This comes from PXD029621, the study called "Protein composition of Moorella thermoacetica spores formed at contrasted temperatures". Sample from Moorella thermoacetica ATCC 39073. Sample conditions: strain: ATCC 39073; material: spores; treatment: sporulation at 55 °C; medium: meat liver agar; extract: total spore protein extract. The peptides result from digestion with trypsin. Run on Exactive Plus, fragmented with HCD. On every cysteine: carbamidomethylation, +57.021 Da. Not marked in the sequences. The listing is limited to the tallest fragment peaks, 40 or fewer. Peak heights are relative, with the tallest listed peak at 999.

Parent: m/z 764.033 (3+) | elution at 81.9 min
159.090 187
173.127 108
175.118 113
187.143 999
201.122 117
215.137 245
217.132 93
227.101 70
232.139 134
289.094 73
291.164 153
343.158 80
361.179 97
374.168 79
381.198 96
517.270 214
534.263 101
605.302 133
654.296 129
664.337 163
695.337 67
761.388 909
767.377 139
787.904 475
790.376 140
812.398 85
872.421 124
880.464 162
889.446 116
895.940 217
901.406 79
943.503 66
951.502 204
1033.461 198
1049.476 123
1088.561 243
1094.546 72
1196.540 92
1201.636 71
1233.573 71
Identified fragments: 175.118 [y1+]; 232.139 [y2+]; 343.158 [b4+]; 361.179 [y3+]; 381.198 [y7++]; 517.270 [y5+]; 654.296 [y11-NH3++]; 664.337 [y6+]; 761.388 [y7+]; 872.421 [y8-NH3+]; 889.446 [y8+]; 1049.476 [y9+]; 1094.546 [b10+]; 1196.540 [y10+]
ID: ADGVIYFSLQFCQPFGVEGR (prob. 0.99)
Modified residues: only the fixed ones | Elemental formula: C105H152N26O30S | Calculated mass: 2289.0888 Da | Intensity explained: 35% | Bonds covered: 10 of 19 | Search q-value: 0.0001 | Measured neutral mass: 2289.077 Da | Residues the ladder does not order: A1-V4, I5-Q10, G16-V17